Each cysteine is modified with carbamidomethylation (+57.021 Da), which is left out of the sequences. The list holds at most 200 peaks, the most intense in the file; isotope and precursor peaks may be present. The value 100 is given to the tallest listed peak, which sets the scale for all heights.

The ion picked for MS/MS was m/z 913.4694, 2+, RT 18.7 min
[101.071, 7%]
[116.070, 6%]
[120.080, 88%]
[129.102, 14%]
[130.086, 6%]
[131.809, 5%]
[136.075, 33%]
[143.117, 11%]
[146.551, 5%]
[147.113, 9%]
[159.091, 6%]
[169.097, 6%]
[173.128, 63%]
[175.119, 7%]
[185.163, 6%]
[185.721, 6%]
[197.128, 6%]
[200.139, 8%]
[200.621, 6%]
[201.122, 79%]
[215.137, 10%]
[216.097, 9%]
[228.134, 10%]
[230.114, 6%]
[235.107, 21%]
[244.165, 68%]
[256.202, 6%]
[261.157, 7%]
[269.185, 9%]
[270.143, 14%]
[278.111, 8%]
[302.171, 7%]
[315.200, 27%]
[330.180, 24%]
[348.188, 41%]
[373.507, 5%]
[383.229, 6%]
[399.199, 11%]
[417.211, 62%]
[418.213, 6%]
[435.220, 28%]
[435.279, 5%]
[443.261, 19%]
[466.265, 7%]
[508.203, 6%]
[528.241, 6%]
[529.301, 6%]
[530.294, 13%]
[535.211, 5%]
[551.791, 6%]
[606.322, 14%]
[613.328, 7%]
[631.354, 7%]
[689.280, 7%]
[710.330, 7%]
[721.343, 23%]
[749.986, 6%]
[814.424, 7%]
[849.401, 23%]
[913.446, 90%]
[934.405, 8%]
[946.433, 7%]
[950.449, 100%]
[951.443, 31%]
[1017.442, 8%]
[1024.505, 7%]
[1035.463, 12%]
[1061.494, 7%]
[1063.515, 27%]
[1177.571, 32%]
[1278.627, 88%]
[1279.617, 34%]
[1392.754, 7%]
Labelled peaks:
101.071: imm. Q
120.080: imm. F
129.102: y1-H2O
130.086: y1-NH3
136.075: imm. Y
147.113: y1
169.097: internal AP
173.128: a2
197.128: internal IT-H2O
200.139: internal NI-CO
201.122: b2
215.137: internal IT
216.097: internal TN
228.134: internal NI
235.107: internal FS
244.165: y2
261.157: internal LF
302.171: internal SIT
315.200: y3
330.180: b3-H2O
348.188: b3
417.211: b4-H2O
418.213: b4-H2O M+1
435.220: b4
443.261: y4
530.294: b5-H2O
535.211: internal QDYQ
606.322: y5
721.343: y6
849.401: y7
950.449: y8
1063.515: y9
1177.571: y10
1278.627: y11
Matches:
1. SLFSITNITQDYQAPK 0.99
Mods: none | Mass error: -0.8 ppm | Bond coverage: 14 of 15 | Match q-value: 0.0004 | Protein match: TSET complex member tstA (tstA, Q54NU8) | Neutral mass: 1824.924 Da

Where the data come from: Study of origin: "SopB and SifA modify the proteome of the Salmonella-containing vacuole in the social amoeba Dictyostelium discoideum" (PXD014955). The study's record names Dictyostelium discoideum and Salmonella enterica subsp. enterica serovar Typhimurium str. 14028S. Sample details: fraction: gel slice 3. The protein sample was treated with trypsin for digestion. The peptide ions were fragmented by HCD; the mass spectrometer was Q Exactive.